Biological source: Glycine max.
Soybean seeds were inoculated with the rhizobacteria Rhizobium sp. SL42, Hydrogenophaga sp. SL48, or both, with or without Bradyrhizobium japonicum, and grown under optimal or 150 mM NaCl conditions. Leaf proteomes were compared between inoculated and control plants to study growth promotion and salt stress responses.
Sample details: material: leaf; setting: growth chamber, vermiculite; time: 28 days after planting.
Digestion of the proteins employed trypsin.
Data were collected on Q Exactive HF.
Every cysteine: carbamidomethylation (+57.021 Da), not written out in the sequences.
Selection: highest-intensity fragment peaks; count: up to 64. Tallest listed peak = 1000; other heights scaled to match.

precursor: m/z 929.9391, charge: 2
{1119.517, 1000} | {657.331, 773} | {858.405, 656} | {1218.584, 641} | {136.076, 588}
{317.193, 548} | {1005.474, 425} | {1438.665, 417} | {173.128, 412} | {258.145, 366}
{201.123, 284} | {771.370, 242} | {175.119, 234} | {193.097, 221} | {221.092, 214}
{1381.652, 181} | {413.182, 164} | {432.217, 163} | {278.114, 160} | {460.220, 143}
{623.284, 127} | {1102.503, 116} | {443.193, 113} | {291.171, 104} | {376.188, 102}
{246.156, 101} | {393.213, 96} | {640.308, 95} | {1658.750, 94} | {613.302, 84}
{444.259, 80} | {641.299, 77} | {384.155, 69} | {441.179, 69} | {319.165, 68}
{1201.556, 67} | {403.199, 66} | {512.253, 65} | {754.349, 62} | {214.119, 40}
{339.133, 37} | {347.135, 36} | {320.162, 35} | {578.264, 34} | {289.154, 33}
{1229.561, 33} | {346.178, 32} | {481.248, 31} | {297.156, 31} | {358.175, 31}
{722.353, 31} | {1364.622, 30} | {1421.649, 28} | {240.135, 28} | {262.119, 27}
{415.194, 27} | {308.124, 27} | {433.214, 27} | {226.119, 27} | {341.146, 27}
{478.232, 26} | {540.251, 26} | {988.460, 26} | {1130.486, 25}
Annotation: y1 (175.12), y2 (246.16), y3 (317.19), y4 (432.22), y6 (657.33), y7 (771.37), y8 (858.41), y9 (1005.47), y10 (1119.52), y11 (1218.58), y12 (1381.65), y13 (1438.67), y15 (1658.75), b2 (201.12), b3 (258.15), b5 (478.23), y4-17 (415.19), y6-17 (640.31), y7-17 (754.35), y11-17 (1201.56), y12-17 (1364.62), y13-17 (1421.65), b3-18 (240.14), b4-18 (403.20), b5-18 (460.22), b6-18 (623.28), b7-18 (722.35), a2 (173.13), int(GY-28) (193.10), int(VN) (214.12), int(GY) (221.09), int(PQ) (226.12), int(NF) (262.12), int(GYG) (278.11), int(GYV) (320.16), int(PQD) (341.15), int(YGY) (384.16), int(GYGY) (441.18), immonium Y (136.08)
Interpretation: SLGYGYVNFSNPQDAAR
Confidence in the match: confident
Alternatives: none
Mods: none
Chemical formula: C82H119N23O27
Calculated mass: 1857.8646 Da
Cleavages seen: 14 of 16
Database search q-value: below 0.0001
Stretches of unproven order: S1-L2, P12-Q13